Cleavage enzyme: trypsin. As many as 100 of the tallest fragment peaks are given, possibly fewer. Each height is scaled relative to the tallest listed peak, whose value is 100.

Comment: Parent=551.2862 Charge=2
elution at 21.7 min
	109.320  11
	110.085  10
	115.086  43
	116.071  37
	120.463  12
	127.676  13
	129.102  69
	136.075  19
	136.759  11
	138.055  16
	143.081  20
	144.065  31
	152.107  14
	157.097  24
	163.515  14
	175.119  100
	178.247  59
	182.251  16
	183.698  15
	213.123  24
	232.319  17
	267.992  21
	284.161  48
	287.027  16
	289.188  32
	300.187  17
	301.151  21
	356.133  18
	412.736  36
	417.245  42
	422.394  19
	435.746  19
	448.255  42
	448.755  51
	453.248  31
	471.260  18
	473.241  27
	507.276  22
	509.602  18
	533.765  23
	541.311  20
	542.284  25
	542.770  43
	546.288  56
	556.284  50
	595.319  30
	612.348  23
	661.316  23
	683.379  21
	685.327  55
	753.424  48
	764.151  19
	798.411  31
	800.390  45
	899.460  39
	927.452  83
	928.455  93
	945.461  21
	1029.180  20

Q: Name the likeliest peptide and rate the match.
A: GVQRDEIER
Est. probability: 0.99

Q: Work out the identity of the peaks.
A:
129.102	a2
157.097	b2
175.119	y1
417.245	y3
473.241	y7++
542.284	precursor-H2O++
542.770	precursor-NH3++
546.288	y4
556.284	b5
661.316	y5
685.327	b6
798.411	b7
800.390	y6-NH3
899.460	a8
927.452	b8
928.455	y7-NH3

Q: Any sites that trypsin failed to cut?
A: 1; cleavage was missed after R4.

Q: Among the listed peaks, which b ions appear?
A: b2, b5, b6, b7 and b8.

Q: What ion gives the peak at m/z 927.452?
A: You are looking at b8 at m/z 927.452, which corresponds to the first 8 residues (GVQRDEIE), charge 1+.